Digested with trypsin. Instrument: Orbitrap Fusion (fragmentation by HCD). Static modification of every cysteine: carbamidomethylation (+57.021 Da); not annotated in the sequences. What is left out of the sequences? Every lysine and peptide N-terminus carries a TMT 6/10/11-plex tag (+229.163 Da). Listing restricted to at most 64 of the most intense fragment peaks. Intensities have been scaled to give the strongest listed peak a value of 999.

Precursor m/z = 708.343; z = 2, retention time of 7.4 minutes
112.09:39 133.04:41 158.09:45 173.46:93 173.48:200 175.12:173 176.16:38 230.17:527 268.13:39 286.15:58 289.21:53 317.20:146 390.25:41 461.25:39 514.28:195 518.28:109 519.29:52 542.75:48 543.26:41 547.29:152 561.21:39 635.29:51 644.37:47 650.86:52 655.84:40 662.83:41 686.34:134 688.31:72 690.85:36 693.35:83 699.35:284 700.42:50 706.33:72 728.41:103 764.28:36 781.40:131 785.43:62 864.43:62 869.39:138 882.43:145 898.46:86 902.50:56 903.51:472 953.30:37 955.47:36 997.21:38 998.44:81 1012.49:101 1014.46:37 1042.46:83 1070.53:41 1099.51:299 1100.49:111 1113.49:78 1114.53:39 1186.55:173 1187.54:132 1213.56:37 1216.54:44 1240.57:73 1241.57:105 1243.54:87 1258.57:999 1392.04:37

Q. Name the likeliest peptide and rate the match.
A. STEYATCAQR
Posterior probability: 99%
Lower-ranked matches: -

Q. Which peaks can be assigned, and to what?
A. 112.09 [imm R-NH3], 133.04 [imm C(cam)], 158.09 [y1-NH3], 175.12 [y1], 230.17 [whole tag], 286.15 [y2-NH3], 289.21 [a1], 317.20 [b1], 390.25 [a2], 519.29 [a3], 547.29 [b3], 635.29 [y5], 688.31 [y6-H2O], 699.35 [prec-H2O(2+)], 706.33 [y6], 781.40 [b5], 864.43 [b6-H2O], 869.39 [y7], 882.43 [b6], 998.44 [y8], 1042.46 [b7], 1113.49 [b8], 1213.56 [a9], 1241.57 [b9]

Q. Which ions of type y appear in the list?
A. y1, y5, y6, y7 and y8.